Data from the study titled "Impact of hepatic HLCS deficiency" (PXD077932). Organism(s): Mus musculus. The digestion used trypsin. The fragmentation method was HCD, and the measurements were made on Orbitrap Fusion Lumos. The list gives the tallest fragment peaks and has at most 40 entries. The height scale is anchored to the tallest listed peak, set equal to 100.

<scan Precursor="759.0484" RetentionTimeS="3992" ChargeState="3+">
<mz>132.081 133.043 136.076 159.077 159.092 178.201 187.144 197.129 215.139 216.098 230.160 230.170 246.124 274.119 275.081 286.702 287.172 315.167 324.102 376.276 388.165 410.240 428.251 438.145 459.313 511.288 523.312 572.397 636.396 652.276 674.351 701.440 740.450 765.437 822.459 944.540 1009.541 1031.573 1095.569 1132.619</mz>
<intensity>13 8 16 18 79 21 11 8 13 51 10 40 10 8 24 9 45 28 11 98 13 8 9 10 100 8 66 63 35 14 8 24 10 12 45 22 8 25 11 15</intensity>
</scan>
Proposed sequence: TGGVLTYC[Carbamidomethyl]NLTSWGELM[Oxidation]K[TMT6plex] - 99%
Mods: carbamidomethylation on C8, oxidation on M17 and a TMT 6/10/11-plex tag on K18 | Elemental formula: C97[13C]4H160N23[15N]O31S2 | Mass error: +0.3 ppm | Cleavages seen: 10 of 17 | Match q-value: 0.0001 | From protein: Guanidinoacetate N-methyltransferase (Gamt, O35969) | Residues: 162-179 | Taxon: Mus musculus | Neutral mass: 2274.123 Da
Labelled peaks: 133.043 is immonium C(cam), 136.076 is immonium Y, 159.077 is b2, 159.092 is immonium W, 187.144 is internal LT-CO, 197.129 is internal LT-H2O, 215.139 is internal LT, 216.098 is b3, 230.170 is whole tag, 246.124 is internal SW-CO, 274.119 is internal SW, 275.081 is internal C[Carbamidomethyl]N, 287.172 is a4, 315.167 is b4, 324.102 is internal YC[Carbamidomethyl], 376.276 is y1, 388.165 is internal C[Carbamidomethyl]NL, 410.240 is b5-H2O, 428.251 is b5, 438.145 is internal YC[Carbamidomethyl]N, 459.313 is y2-CH4SO, 511.288 is b6-H2O, 523.312 is y2, 572.397 is y3-CH4SO, 636.396 is y3, 674.351 is b7-H2O, 701.440 is y4-CH4SO, 765.437 is y4, 822.459 is y5, 944.540 is y6-CH4SO, 1031.573 is y7-CH4SO, 1095.569 is y7, 1132.619 is y8-CH4SO